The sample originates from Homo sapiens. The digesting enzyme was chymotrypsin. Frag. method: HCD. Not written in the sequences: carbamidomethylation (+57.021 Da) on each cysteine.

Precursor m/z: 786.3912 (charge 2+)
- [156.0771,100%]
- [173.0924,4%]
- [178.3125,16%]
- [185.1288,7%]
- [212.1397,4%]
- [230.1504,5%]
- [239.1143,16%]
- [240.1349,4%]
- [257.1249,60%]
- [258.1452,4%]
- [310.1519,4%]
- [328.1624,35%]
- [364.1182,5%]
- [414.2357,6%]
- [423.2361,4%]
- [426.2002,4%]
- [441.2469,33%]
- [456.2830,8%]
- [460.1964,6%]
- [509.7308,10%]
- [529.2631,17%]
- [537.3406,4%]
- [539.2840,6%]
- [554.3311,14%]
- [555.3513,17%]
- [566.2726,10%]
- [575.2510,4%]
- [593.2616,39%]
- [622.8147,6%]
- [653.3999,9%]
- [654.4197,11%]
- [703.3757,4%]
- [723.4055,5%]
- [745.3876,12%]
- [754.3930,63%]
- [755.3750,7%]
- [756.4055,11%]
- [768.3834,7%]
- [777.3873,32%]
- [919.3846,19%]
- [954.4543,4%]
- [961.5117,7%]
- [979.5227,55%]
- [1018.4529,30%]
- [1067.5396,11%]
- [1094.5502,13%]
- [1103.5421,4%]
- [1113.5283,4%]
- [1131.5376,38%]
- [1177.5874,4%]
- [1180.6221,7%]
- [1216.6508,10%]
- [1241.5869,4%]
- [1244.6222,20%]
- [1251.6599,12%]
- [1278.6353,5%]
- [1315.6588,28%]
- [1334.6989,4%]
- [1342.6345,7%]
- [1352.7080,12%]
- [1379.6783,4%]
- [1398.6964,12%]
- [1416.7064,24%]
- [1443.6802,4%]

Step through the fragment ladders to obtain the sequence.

The precursor sits at m/z 786.3912 with charge 2+, so the neutral mass is 1570.768 Da.

y ladder, read from the C-terminal end, beginning with water plus a proton (19.018):
y1 156.0771: +137.0593 = H
y2 257.1249: +101.0478 = T
y3 328.1624: +71.0375 = A
y4 441.2469: +113.0845 = L/I
y5 554.3311: +113.0842 = L/I
y6 653.3999: +99.0688 = V
y ion 979.5227: +326.1228 = a gap consistent with Y + Y
y ion 1094.5502: +115.0275 = D
y ion 1241.5869: +147.0367 = M(+15.99)
y ion 1342.6345: +101.0476 = T
y ion 1443.6802: +101.0457 = T
Delta (MH+ - last y): 128.09 = K

Start at 1.007 (a proton) and follow the b series from the N-terminus:
b2 230.1504: +229.1431 = a gap consistent with K + T
b ion 593.2616: +363.1112 = a gap, not read here
b ion 919.3846: +326.1230 = a gap consistent with Y + Y
b ion 1018.4529: +99.0683 = V
b ion 1131.5376: +113.0847 = L/I
b ion 1244.6222: +113.0846 = L/I
b ion 1315.6588: +71.0366 = A
b ion 1416.7064: +101.0476 = T
Delta (MH+ - H2O - last b): 137.06 = H

So far the sequence reads KTTM[Oxidation]D[326.1230]VLLATH, with masses in place of the unread parts. I and L are not distinguished.

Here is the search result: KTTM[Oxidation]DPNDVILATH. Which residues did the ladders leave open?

PND accounts for the 326.1230 gap (calc. 326.123).
Calculated mass 1570.766 Da; observed 1570.768 Da.

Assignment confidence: almost certain
Interpreted peaks:
- 156.0771: y1
- 173.0924: internal-AT
- 185.1288: internal-LA
- 212.1397: b2-H2O
- 230.1504: b2
- 239.1143: y2-H2O
- 257.1249: y2
- 310.1519: y3-H2O
- 328.1624: y3
- 364.1182: internal-TM[Oxidation]D
- 414.2357: b4-CH4SO
- 423.2361: y4-H2O
- 426.2002: internal-PNDV
- 441.2469: y4
- 460.1964: b8++
- 509.7308: b9++
- 529.2631: b5-CH4SO
- 539.2840: internal-PNDVI
- 554.3311: y5
- 566.2726: b10++
- 575.2510: b5-H2O
- 593.2616: b5
- 622.8147: b11++
- 653.3999: y6
- 754.3930: precursor-CH4SO++
- 777.3873: precursor-H2O++
- 919.3846: b8
- 954.4543: b9-CH4SO
- 961.5117: y9-H2O
- 979.5227: y9
- 1018.4529: b9
- 1067.5396: b10-CH4SO
- 1094.5502: y10
- 1103.5421: a10
- 1113.5283: b10-H2O
- 1131.5376: b10
- 1177.5874: y11-CH4SO
- 1180.6221: b11-CH4SO
- 1241.5869: y11
- 1244.6222: b11
- 1251.6599: b12-CH4SO
- 1278.6353: y12-CH4SO
- 1315.6588: b12
- 1342.6345: y12
- 1352.7080: b13-CH4SO
- 1379.6783: y13-CH4SO
- 1398.6964: b13-H2O
- 1416.7064: b13
- 1443.6802: y13